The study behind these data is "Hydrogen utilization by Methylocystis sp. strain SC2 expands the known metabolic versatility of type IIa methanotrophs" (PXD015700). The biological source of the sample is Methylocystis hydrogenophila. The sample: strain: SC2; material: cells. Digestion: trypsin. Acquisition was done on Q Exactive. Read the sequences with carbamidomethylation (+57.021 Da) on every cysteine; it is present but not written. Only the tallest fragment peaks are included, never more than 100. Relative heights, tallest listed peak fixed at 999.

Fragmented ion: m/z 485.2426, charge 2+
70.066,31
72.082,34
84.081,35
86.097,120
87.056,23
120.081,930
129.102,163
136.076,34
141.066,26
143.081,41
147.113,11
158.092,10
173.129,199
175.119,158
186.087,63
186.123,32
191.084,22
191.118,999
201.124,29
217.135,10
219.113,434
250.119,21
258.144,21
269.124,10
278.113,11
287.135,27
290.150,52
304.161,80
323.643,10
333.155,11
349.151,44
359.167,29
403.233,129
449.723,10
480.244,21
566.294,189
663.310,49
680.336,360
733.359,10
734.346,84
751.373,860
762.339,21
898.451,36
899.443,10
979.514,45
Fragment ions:
175.119,y1
290.150,y2
566.294,y4
751.373,y6
898.451,y7
449.723,y7^2
219.113,b2
333.155,b3
680.336,b6
158.092,y1-NH3
733.359,y6-H2O
734.346,y6-NH3
663.310,b6-NH3
191.118,a2
186.087,int. NA
86.097,immonium L/I
87.056,immonium N
120.081,immonium F
136.076,immonium Y
Putative peptide: AFNAIYDR
Confidence in the match: 0.95
PTMs: none
Formula: C44H64N12O13
Calculated mass: 968.4716 Da
Precursor error: -1.0 ppm
Explained intensity: 80%
Bonds covered: 6 of 7
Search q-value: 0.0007
Source protein: Efflux pump membrane transporter (LMG27198_31020, A0A9W6GWG3)
Residues: 515-522
Neutral mass: 968.471 Da
Order taken from the database: I5-Y6